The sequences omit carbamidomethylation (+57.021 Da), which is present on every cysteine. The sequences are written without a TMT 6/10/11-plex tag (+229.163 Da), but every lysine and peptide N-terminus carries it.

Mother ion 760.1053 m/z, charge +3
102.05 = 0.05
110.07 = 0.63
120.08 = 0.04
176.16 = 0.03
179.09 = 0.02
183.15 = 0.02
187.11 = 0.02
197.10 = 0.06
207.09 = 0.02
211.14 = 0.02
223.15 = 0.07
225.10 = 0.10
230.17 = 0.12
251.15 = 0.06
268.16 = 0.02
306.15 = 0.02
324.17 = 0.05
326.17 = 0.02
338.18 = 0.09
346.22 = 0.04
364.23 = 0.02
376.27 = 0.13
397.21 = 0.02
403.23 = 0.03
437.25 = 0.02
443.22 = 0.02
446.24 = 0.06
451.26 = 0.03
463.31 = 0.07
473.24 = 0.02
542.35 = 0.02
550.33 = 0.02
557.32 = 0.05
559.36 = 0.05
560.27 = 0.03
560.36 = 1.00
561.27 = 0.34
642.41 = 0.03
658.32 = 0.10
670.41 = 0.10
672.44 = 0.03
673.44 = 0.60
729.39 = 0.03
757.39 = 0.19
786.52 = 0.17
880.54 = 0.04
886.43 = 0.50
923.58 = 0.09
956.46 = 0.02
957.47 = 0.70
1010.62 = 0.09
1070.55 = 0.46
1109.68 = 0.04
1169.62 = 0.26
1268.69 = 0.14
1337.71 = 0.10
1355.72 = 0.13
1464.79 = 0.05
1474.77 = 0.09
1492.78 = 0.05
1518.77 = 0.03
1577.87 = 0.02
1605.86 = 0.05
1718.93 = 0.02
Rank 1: TDDPVEALVVSHILPSK
Match confidence: 0.99
Calculated mass: 2277.2986 Da | Precursor mass error: -2.0 ppm | Cleavages seen: 15 of 16 | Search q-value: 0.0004 | Source protein: Probable RNA polymerase II nuclear localization protein SLC7A6OS (NEMVEDRAFT_v1g241939, A7S089) | Protein's organism: Nematostella vectensis | Neutral mass: 2277.294 Da | Order taken from the database: T1-D2
Peak annotations: y1 (376.27); y2 (463.31); y3 (560.36); y4 (673.44); y5 (786.52); y6 (923.58); y7 (1010.62); y8 (1109.68); b2 (446.24); b3 (561.27); b4 (658.32); b5 (757.39); b6 (886.43); b7 (957.47); b8 (1070.55); b9 (1169.62); b10 (1268.69); b11 (1355.72); b12 (1492.78); b13 (1605.86); b14 (1718.93); y2-H2O²⁺ (223.15); y3-H2O (542.35); b11-H2O (1337.71); b12-H2O (1474.77); a5 (729.39); a12 (1464.79); a13 (1577.87); int. LP-CO (183.15); int. VS (187.11); int. SH-CO (197.10); int. SH-H2O (207.09); int. LP (211.14); int. SH (225.10); int. HI (251.15); int. VSH-H2O (306.15); int. VSH (324.17); int. PVE (326.17); int. SHI (338.18); int. HIL (364.23); int. PVEA (397.21); int. VSHI (437.25); int. SHIL (451.26); immonium E (102.05); immonium H (110.07); cleaved tag (230.17)

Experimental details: The sample was obtained from Nematostella vectensis. Sample details: material: decellularized mesoglea (extracellular matrix). The peptides result from digestion with trypsin. The mass spectrometer used for acquisition was Q Exactive.